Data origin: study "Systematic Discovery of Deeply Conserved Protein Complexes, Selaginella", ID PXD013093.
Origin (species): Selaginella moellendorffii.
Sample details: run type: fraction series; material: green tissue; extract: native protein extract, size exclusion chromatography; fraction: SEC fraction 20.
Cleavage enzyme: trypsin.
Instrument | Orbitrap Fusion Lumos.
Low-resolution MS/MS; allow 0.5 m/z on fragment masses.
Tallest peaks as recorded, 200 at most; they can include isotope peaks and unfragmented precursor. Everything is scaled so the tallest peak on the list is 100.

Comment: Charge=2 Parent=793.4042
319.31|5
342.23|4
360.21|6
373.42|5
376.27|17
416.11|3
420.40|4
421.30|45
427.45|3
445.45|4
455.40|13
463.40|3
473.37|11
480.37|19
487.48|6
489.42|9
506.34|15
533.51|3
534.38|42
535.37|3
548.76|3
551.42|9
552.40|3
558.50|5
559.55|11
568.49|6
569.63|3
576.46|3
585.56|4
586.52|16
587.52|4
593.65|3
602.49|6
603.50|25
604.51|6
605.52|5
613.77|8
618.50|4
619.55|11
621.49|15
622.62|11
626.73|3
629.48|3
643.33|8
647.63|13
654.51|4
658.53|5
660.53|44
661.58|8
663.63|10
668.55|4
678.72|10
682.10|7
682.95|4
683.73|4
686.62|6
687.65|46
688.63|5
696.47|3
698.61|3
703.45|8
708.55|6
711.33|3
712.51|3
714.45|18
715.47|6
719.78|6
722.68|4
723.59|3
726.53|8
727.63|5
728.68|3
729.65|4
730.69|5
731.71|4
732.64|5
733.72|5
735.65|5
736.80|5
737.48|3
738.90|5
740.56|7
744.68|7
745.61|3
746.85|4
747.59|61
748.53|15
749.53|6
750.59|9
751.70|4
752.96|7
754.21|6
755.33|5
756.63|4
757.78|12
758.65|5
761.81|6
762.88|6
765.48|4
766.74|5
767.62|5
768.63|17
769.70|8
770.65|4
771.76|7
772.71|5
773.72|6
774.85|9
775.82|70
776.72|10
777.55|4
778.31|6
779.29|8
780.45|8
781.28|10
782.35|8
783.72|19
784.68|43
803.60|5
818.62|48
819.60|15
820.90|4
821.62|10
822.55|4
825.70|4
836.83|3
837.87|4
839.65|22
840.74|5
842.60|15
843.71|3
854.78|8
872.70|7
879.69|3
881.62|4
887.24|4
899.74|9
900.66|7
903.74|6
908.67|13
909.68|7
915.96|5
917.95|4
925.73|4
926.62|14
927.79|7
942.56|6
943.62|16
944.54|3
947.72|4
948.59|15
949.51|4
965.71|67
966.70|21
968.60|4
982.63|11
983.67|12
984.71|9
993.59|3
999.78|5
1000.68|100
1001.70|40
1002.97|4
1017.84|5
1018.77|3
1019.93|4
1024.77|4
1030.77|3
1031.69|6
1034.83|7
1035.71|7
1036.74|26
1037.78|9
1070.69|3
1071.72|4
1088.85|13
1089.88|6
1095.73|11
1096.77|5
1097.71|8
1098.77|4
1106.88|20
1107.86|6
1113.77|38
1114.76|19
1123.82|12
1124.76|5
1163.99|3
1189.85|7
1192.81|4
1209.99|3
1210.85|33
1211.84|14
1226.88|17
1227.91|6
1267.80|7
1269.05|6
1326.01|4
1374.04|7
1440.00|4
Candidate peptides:
1. LVYSSAFASGNLGGSR	highly likely
2. MLMPIGNDLEDPLK	less likely
Chemical formula: C69H108N20O23
Calculated mass: 1584.7896 Da
Precursor error: +2.7 ppm
Precursor neutral mass: 1584.794 Da
Order not fixed by the main ion series: L1-V2, Y3-S4, L12-G13, G14-R16
Assignments for the first candidate: 319.31 = y3 | 376.27 = y4 or b3 | 445.45 = b4-H2O | 463.40 = b4 | 489.42 = y5 | 585.56 = y6-H2O | 586.52 = y6-NH3 | 587.52 = y6-NH3 isotope | 603.50 = y6 or b6-H2O | 621.49 = b6 | 660.53 = y7 | 661.58 = y7 isotope | 687.65 = y14++ | 740.56 = a7 | 747.59 = y8 | 748.53 = y8 isotope | 750.59 = b7-H2O | 751.70 = b7-H2O isotope | 768.63 = b7 | 769.70 = b7 isotope | 784.68 = parent-H2O++ | 818.62 = y9 | 819.60 = y9 isotope | 821.62 = b8-H2O | 822.55 = b8-H2O isotope | 839.65 = b8 | 840.74 = b8 isotope | 908.67 = b9-H2O | 909.68 = b9-H2O isotope | 926.62 = b9 | 927.79 = b9 isotope | 965.71 = y10 | 966.70 = y10 isotope | 983.67 = b10 | 984.71 = b10 isotope | 1036.74 = y11 | 1037.78 = y11 isotope | 1097.71 = b11 | 1098.77 = b11 isotope | 1123.82 = y12 | 1124.76 = y12 isotope | 1210.85 = y13 or b12 | 1267.80 = b13